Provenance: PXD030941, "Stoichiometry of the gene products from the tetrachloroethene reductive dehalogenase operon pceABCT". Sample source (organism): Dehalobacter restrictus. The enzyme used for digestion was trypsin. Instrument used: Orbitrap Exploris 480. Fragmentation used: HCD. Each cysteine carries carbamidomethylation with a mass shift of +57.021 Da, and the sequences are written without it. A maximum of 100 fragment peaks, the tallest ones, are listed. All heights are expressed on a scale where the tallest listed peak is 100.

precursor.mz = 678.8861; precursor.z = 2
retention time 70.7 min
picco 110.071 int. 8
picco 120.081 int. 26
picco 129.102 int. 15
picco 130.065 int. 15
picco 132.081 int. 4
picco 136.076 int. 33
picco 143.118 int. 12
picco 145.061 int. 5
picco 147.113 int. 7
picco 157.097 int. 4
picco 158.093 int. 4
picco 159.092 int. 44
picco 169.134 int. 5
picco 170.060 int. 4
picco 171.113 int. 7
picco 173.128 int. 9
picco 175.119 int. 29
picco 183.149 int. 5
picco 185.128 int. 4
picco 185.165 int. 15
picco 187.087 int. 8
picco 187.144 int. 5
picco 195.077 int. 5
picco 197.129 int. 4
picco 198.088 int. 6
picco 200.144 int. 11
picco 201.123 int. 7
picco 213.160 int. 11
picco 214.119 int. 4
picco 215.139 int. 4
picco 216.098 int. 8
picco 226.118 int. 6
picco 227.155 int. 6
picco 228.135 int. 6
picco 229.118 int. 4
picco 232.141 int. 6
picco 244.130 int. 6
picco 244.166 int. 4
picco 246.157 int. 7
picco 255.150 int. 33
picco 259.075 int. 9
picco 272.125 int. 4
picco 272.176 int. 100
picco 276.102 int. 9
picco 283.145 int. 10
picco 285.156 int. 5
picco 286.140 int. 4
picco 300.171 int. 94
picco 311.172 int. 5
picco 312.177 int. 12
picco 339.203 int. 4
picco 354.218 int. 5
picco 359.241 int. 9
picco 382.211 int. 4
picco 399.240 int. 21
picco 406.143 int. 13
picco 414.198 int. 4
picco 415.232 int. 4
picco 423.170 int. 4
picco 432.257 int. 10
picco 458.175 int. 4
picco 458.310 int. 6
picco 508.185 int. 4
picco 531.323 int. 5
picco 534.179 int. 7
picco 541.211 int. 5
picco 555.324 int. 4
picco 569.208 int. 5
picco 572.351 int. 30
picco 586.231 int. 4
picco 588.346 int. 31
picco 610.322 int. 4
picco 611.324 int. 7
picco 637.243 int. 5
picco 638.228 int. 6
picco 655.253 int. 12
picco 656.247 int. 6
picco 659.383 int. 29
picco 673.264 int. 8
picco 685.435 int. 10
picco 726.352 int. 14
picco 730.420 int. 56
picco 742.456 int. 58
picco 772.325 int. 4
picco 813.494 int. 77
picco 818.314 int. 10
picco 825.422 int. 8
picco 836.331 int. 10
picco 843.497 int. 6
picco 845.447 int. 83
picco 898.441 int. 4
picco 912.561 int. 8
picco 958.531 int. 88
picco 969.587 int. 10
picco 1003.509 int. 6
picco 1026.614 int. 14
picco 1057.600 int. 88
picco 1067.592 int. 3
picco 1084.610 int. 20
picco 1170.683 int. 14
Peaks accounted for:
- 129.102: internal GV-CO
- 143.118: internal LG-CO
- 157.097: internal GV
- 158.093: y1-NH3
- 159.092: W immonium
- 171.113: internal LG
- 173.128: internal SL-CO
- 175.119: y1
- 185.165: internal LV-CO
- 201.123: internal SL
- 213.160: internal LV
- 226.118: internal GVS-H2O
- 228.135: internal AGV
- 229.118: internal ID
- 232.141: y2
- 244.130: internal GVS
- 272.176: a2
- 300.171: b2
- 399.240: b3
- 415.232: y4-NH3
- 432.257: y4
- 531.323: y5
- 588.346: y6
- 659.383: y7
- 730.420: y8
- 845.447: y9
- 958.531: y10
- 1057.600: y11
- 1170.683: y12
Top candidate: WLVIDAAGVSLGR
Reliability: 99%
Not ruled out: none
Modified residues: none
Chemical formula: C62H101N17O17
Theoretical neutral mass: 1355.7561 Da
Share of listed intensity explained: 54%
Bond coverage: 11 of 12
From protein: Large ribosomal subunit protein uL13 (rplM, A0A857DFT7)
Protein's organism: Dehalobacter restrictus
Residues the ladder does not order: S10-L11